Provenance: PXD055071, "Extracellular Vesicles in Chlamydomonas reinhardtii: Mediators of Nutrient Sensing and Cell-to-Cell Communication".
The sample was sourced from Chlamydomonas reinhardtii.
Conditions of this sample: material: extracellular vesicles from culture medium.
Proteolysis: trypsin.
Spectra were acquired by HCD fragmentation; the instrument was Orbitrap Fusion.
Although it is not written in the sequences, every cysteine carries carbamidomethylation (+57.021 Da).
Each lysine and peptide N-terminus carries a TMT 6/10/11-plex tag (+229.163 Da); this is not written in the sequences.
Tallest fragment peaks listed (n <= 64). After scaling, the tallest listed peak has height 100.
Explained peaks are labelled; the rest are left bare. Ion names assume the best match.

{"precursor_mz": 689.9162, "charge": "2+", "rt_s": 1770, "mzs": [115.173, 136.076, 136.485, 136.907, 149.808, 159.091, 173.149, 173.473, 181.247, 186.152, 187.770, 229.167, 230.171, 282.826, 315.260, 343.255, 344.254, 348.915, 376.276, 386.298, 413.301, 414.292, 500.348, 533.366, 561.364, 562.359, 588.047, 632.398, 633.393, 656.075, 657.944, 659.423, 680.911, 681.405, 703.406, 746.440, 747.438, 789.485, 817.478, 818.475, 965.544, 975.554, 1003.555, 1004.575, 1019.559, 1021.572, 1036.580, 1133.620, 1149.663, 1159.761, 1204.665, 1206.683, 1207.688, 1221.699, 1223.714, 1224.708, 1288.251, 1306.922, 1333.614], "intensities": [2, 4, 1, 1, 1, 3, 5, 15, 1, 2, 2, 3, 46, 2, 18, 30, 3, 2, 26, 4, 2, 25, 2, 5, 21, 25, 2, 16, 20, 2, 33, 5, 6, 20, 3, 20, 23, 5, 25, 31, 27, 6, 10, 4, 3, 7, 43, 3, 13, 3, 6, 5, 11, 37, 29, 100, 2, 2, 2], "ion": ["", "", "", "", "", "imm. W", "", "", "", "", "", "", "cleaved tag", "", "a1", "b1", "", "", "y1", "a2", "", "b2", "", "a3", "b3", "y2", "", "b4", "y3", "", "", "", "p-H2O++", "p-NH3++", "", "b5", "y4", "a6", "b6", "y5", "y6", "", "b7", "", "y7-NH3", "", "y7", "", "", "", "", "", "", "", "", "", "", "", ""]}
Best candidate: LAFANAWK (99%)
Chemical formula: C61[13C]8H105N13[15N]2O14; Calculated monoisotopic mass: 1377.8175 Da; Precursor error: +0.3 ppm; Explained intensity: 58%; From protein: Flagellar associated protein (CHLRE_12g544450v5, A0A2K3D6N5); Species: Chlamydomonas reinhardtii; Measured neutral mass: 1377.818 Da